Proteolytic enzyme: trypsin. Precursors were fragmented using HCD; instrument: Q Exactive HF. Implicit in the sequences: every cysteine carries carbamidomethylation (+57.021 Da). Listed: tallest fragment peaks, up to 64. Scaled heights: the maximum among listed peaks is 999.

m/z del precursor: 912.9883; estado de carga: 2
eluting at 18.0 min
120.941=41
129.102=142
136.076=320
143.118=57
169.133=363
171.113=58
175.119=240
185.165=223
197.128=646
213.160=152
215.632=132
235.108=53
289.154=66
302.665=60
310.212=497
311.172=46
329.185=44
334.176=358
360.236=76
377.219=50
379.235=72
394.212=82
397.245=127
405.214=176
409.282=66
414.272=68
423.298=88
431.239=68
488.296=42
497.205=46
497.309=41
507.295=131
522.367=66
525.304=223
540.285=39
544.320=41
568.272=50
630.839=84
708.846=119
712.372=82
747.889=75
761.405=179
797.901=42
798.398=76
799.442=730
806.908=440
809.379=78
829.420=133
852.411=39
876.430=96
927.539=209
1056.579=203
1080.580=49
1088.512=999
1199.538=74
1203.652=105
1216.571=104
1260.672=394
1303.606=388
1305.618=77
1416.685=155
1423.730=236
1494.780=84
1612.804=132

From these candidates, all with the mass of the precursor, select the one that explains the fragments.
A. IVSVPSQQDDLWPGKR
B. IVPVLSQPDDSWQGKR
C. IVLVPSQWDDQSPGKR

IVPVLSQPDDSWQGKR, labeled B.

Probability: 0.99
Peak identities: 175.119 (y1), 185.165 (a2), 213.160 (b2), 310.212 (b3), 360.236 (y3), 397.245 (internal-PVLS), 409.282 (b4), 488.296 (y4), 522.367 (b5), 525.304 (internal-PVLSQ), 708.846 (y12++), 761.405 (y6), 797.901 (y14-H2O++), 798.398 (y14-NH3++), 806.908 (y14++), 876.430 (y7), 1088.512 (y9), 1199.538 (y10-NH3), 1216.571 (y10), 1303.606 (y11), 1416.685 (y12), 1612.804 (y14)